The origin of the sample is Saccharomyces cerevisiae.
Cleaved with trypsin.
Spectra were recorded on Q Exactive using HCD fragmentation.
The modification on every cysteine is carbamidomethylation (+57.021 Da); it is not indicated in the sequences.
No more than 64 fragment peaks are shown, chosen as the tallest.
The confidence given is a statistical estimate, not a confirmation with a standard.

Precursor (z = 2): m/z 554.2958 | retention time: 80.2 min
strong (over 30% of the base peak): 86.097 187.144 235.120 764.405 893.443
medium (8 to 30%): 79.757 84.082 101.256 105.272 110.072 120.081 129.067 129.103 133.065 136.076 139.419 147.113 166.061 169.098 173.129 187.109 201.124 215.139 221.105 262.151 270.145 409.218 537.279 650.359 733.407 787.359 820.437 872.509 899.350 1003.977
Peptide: TLENLQFSR - 99%
Modifications: none
Molecular formula: C48H78N14O16
Calculated monoisotopic mass: 1106.5720 Da
Error: +4.5 ppm
Explained intensity: 53%
Bonds covered: 6 of 8
Protein: N-terminal acetyltransferase B complex subunit MDM20 (MDM20, Q12387)
Protein positions: 549-557
Taxon: Saccharomyces cerevisiae
Precursor neutral mass: 1106.577 Da
Ions assigned: 86.10 [L/I immonium]; 187.14 [a2]; 893.44 [y7]; 764.41 [y6]; 537.28 [y4]; 215.14 [b2]; 120.08 [F immonium]; 409.22 [y3]; 650.36 [y5]; 262.15 [y2]